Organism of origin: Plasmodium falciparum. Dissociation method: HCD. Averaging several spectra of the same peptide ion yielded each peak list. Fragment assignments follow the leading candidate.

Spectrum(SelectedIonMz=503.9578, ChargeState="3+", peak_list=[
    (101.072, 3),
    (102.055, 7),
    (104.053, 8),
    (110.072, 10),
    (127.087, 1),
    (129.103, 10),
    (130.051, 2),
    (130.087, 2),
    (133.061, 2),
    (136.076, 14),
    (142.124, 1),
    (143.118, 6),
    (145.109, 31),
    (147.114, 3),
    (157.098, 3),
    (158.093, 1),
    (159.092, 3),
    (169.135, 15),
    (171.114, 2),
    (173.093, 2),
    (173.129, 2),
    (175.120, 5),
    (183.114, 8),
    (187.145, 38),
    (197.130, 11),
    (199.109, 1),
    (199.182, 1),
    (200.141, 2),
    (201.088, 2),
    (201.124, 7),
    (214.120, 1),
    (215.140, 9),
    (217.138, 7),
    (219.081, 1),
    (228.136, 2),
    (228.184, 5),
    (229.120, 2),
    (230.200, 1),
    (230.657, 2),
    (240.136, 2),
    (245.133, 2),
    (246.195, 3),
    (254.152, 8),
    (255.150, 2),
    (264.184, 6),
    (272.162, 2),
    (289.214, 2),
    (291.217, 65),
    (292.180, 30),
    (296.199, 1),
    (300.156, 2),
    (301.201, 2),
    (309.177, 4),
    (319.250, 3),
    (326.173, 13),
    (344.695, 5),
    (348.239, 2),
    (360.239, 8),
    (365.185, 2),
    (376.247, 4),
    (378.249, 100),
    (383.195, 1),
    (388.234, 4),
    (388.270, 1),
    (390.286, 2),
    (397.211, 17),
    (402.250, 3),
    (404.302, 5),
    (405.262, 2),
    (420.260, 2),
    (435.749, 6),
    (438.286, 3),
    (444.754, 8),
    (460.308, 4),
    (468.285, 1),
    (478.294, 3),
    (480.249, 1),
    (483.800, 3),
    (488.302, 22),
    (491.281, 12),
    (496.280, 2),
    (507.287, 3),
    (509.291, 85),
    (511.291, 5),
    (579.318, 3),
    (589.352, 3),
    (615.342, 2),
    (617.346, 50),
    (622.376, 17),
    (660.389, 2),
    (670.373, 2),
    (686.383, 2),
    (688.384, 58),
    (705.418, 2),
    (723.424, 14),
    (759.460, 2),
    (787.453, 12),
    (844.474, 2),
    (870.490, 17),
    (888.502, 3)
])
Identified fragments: y1 (291.217) | y2 (378.249) | y3 (509.291) | y3^2 (255.150) | y4 (622.376) | y5 (723.424) | b1 (292.180) | b3 (488.302) | b4 (617.346) | b5 (688.384) | b6 (787.453) | b7 (888.502) | y2-H2O (360.239) | y3-H2O (491.281) | y5-H2O (705.418) | b5-H2O (670.373) | b7-H2O (870.490) | a1 (264.184) | a3 (460.308) | a4 (589.352) | a5 (660.389) | a6 (759.460) | internal-AV-CO (143.118) | internal-PV-CO (169.135) | internal-AV (171.114) | internal-EA-CO (173.093) | internal-VT-CO (173.129) | internal-VT-H2O (183.114) | internal-TI-CO (187.145) | internal-PV (197.130) | internal-EA (201.088) | internal-VT (201.124) | internal-TI (215.140) | internal-IM-CO (217.138) | internal-MS (219.081) | internal-VE (229.120) | internal-IM (245.133) | internal-AVT-H2O (254.152) | internal-AVT (272.162) | internal-VEA (300.156) | internal-PVE (326.173) | internal-PVEA (397.211) | internal-PVEAV (496.280) | imm E (102.055) | imm M (104.053) | intact tag (145.109)
Proposed sequence: [+144.1021]-FPVEAVTIMSK[+144.1021]
Est. probability: 99%
Calculated mass: 1508.8516 Da
Share of listed intensity explained: 81%
Residues the ladder does not order: P2-V3